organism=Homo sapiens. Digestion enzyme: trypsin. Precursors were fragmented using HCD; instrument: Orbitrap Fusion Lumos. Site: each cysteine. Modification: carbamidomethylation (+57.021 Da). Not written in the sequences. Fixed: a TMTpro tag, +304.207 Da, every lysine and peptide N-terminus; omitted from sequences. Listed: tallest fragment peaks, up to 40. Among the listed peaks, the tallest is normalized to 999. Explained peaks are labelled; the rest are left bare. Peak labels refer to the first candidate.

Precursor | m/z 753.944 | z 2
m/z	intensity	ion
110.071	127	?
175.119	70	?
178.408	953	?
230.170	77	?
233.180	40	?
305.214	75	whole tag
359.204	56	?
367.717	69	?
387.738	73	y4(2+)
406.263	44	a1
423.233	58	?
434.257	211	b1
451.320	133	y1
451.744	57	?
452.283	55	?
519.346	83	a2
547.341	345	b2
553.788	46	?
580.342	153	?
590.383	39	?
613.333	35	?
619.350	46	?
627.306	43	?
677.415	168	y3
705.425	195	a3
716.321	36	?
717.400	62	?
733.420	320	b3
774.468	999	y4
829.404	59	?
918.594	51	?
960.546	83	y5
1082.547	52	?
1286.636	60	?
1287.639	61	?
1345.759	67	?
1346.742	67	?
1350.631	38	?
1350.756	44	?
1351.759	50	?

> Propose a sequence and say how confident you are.
ELWPPEK
Confidence in the match: 0.95
Not ruled out: none close

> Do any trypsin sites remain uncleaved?
No.

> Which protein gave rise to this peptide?
Protein PET100 homolog, mitochondrial (PET100, P0DJ07), residues 40 to 46.

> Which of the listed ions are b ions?
b1, b2 and b3.

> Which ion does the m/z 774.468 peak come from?
The ion at m/z 774.468 is y4, corresponding to the last 4 residues (PPEK), charge 1+.